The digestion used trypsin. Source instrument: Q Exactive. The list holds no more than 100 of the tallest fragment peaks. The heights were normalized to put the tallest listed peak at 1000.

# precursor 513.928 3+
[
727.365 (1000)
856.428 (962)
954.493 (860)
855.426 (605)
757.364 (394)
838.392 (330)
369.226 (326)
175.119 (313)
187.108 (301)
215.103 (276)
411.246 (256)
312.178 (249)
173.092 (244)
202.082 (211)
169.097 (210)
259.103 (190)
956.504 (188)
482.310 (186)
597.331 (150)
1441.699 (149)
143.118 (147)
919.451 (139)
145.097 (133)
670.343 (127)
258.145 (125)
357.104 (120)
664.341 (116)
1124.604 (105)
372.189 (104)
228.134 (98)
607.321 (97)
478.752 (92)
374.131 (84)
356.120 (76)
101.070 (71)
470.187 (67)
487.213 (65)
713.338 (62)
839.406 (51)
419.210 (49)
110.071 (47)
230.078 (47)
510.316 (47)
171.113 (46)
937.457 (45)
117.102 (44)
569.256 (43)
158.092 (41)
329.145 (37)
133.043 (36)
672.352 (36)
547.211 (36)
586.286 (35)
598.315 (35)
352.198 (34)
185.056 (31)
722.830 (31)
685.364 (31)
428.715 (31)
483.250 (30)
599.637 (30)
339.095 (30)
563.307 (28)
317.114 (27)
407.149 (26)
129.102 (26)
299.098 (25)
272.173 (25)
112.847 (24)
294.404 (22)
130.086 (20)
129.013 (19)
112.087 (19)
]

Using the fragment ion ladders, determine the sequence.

The precursor, m/z 513.928 with charge state 3+, has neutral mass 1538.762 Da.

Here is the y series, read from the C-terminus and starting from water plus a proton (19.018):
y1 175.119: +156.101 = R
y2 312.178: +137.059 = H
y3 411.246: +99.068 = V
y4 510.316: +99.070 = V
y5 670.343: +160.027 = C(+57.02)
y6 727.365: +57.022 = G
y7 855.426: +128.061 = Q
y8 954.493: +99.067 = V
y10 1124.604: +170.111 = maybe A + V, or G + L/I; order not shown
End of the y ladder to MH+: 415.17 = residues not identified by this step

b series (read from the N-terminus; start 1.007, a proton):
b2 215.103: +214.096 = maybe D + V; order not shown
b3 329.145: +114.042 = N
b? 586.286: +257.141 = maybe E + K, or R + T; order not shown

Given the precursor mass, the b ion at 329.145 and the y ion at 1124.604 break bonds that are 87.03 apart: S

Partial sequence: {214.096}NS{170.111}VQGC[Carbamidomethyl]VVHR.

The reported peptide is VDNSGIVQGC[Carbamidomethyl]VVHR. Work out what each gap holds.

214.096 Da is VD, whose residues add up to 214.095.
170.111 Da is GI, whose residues add up to 170.106.
Peptide mass: 1538.762 Da (calculated).

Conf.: almost certain, 99%
Peak annotations:
175.119  y1
312.178  y2
411.246  y3
510.316  y4
670.343  y5
727.365  y6
855.426  y7
954.493  y8
1124.604  y10
215.103  b2
329.145  b3
586.286  b6
158.092  y1-NH3
838.392  y7-NH3
937.457  y8-NH3
569.256  b6-NH3
187.108  a2
143.118  internal-GI-CO
171.113  internal-GI
202.082  internal-NS
228.134  internal-VQ
230.078  internal-DN
258.145  internal-SGI
259.103  internal-NSG
372.189  internal-NSGI
374.131  internal-DNSG
101.070  imm(Q)
110.071  imm(H)
112.087  imm(R-NH3)
133.043  imm(C(cam))
Apparently also in the isolation window: TAVC[Carbamidomethyl]DIPPR (2+, m/z 514.76): b2 173.092, y2 272.173, y3 369.226, y4 482.310, y5 597.331, y6 757.364